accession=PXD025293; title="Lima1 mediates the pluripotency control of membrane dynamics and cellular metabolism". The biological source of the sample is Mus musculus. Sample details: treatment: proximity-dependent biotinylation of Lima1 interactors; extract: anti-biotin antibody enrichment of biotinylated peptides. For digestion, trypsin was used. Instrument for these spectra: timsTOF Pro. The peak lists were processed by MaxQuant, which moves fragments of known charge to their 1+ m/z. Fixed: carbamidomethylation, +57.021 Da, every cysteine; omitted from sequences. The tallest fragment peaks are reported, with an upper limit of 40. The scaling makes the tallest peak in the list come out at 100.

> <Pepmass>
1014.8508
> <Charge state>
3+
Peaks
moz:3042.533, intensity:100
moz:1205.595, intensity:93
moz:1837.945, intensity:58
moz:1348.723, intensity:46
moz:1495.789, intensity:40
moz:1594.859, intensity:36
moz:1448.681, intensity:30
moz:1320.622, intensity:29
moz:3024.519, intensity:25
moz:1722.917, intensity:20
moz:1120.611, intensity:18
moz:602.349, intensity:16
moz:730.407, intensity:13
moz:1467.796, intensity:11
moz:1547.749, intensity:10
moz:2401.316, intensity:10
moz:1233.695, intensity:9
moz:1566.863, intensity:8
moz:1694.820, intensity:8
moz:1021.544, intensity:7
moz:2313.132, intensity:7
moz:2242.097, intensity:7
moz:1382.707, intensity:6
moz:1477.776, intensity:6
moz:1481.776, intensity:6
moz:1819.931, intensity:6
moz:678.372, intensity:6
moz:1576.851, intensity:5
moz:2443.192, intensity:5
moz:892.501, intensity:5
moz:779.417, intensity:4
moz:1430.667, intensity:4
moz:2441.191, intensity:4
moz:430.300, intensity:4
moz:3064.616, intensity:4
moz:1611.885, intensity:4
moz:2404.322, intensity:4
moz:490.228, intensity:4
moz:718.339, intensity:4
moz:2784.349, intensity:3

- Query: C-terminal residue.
  K = lysine.

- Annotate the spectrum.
  parent (3042.53); y11 (1205.60); b15 (1837.95); b11 (1348.72); b12 (1495.79); b13 (1594.86); y13 (1448.68); y12 (1320.62); b14 (1722.92); b9 (1120.61); y6 (602.35); y7 (730.41); a12 (1467.80); y14 (1547.75); b10 (1233.70); a13 (1566.86); y15 (1694.82); b8 (1021.54); b19 (2313.13); b18 (2242.10); b12-H2O (1477.78); b15-H2O (1819.93); b5 (678.37); b13-H2O (1576.85); b7 (892.50); b6 (779.42); y13-H2O (1430.67); b20 (2441.19); y4 (430.30); internal-DFVQ (490.23)

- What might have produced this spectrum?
  LWHQLTLEVLDFVQDPCFAQGDGLIK
ID confidence: secure

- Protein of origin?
  26S proteasome non-ATPase regulatory subunit 13 (Psmd13, Q9WVJ2), residues 33 to 58.